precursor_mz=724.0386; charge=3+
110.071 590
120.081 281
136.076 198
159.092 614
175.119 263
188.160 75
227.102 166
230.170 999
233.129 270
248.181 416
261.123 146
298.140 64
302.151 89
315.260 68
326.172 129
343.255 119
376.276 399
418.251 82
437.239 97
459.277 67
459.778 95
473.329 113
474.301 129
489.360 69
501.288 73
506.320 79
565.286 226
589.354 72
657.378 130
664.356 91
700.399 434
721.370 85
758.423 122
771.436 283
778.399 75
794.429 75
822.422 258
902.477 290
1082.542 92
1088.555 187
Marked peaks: 175.119 [y1 +R], 474.301 [y4 +VVT], 700.399 [y6 +PE], 771.436 [y7 +A], 902.477 [y8 +M], 1088.555 [y9 +W], 418.251 [b2 +(tmt)-ST], 565.286 [b3 +M(ox)], 664.356 [b4 +V], 721.370 [b5 +G], 822.422 [b6 +T], 1082.542 [b8 +PY], 501.288 [b3-CH4SO], 657.378 [b5-CH4SO], 758.423 [b6-CH4SO], 794.429 [a6], 298.140 [internal APE], 326.172 [internal PEV], 136.076 [imm. Y], 159.092 [imm. W], 230.170 [cleaved tag]
Candidate sequences:
* (tmt)-STM(ox)VGTPYWMAPEVVTR: 99%
PTMs: a TMT 6/10/11-plex tag on the N-terminus and oxidation on M3 | Formula: C94[13C]4H153N22[15N]O28S2 | Calculated monoisotopic mass: 2169.0801 Da | Error: +6.4 ppm | Bond coverage: 11 of 16 | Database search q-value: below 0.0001 | Observed mass: 2169.094 Da | Stretches of unproven order: S1-T2, P7-Y8, P12-E13, V14-T16

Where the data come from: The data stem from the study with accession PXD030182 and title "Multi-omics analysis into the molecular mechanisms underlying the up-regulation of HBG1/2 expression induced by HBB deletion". The biological material was derived from Homo sapiens. Experimental condition: strain: HUDEP2; material: cells; mixed conditions: wild type and HBB knockout. For digestion, trypsin was used. MS/MS on LTQ Orbitrap, fragmentation by HCD.